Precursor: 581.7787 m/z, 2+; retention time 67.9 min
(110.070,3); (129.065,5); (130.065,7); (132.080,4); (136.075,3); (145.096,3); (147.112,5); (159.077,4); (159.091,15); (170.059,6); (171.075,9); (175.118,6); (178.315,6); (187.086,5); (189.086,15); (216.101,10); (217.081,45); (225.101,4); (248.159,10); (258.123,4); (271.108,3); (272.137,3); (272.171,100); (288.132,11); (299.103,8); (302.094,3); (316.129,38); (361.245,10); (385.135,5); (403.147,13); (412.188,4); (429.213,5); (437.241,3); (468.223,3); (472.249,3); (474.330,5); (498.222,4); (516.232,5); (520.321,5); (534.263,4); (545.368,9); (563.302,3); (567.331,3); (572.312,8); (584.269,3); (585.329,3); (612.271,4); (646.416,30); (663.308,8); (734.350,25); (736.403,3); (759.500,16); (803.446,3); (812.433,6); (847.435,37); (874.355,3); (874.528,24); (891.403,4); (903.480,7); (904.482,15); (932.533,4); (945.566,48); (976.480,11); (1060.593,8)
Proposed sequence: WEIAEFDPR
How sure: 99%
Chemical formula: C54H75N13O16 | Share of listed intensity explained: 38% | Cleavages seen: 7 of 8 | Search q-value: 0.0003 | Residues the ladder does not order: F6-D7
Labelled peaks: 272.171 y2, 316.129 b2, 847.435 y7, 734.350 y6, 159.091 Imm-W, 976.480 y8, 288.132 a2, 663.308 y5, 175.118 y1, 429.213 b3, 534.263 y4, 891.403 b7

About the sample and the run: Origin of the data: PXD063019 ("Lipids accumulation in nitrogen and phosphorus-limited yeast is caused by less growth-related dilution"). Species in the dataset: Yarrowia lipolytica and Rhodotorula toruloides. Recorded for this sample: strain: IFO0880; material: cells; method: label-free data-dependent acquisition, Orbitrap Fusion Lumos. Peptides were generated by digestion with trypsin. The technique used to fragment the peptides was HCD.